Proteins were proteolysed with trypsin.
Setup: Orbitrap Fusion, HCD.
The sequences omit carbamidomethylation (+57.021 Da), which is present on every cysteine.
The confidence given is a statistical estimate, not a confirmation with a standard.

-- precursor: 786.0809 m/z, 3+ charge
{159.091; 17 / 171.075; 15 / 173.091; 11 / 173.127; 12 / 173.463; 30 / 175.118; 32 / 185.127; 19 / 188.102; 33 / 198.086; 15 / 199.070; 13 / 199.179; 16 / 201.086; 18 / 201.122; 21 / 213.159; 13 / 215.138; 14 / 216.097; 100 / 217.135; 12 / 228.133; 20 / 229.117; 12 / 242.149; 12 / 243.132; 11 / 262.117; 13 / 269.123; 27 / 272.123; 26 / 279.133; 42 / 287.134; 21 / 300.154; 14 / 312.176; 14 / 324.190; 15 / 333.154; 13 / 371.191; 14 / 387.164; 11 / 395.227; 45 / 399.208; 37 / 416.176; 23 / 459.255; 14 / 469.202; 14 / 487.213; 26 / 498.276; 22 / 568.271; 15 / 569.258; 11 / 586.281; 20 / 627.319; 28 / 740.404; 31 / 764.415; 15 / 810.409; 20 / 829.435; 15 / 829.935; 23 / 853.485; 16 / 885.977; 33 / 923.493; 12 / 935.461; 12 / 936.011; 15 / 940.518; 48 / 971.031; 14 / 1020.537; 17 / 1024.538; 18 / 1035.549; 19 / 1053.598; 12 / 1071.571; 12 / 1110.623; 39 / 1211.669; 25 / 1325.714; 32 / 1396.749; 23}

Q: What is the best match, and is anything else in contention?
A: NTADAILNFANTGLSLLEVSHR (confident, 99%)

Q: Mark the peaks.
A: 216.097 -> b2+; 940.518 -> y8+; 1110.623 -> y10+; 399.208 -> y3+; 188.102 -> a2+; 885.977 -> y16++; 1325.714 -> y12+; 175.118 -> y1+; 740.404 -> y6+; 627.319 -> y5+; 269.123 -> b3-H2O+; 1211.669 -> y11+; 829.935 -> y15++ isotope; 1396.749 -> y13+; 498.276 -> y4+; 287.134 -> b3+; 201.122 -> internal LS; 228.133 -> internal LN; 586.281 -> b6+; 185.127 -> internal AI; 1035.549 -> y19++; 853.485 -> y7+; 568.271 -> b6-H2O+; 198.086 -> b2-H2O+; 829.435 -> y15++; 371.191 -> internal ADAI; 300.154 -> internal DAI; 215.138 -> internal LE-CO; 312.176 -> y2+; 333.154 -> internal NFA; 262.117 -> internal NF; 199.070 -> b2-NH3+; 229.117 -> internal EV; 923.493 -> y8-NH3+; 173.127 -> internal LS-CO; 1053.598 -> y9+; 569.258 -> b6-NH3+; 173.091 -> internal TA; 243.132 -> internal LE

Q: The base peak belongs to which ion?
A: The ion observed at m/z 216.097 is b2+. It represents the first 2 residues (NT), charge 1+.

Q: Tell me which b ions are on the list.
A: b2, b3 and b6.

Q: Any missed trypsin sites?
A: None.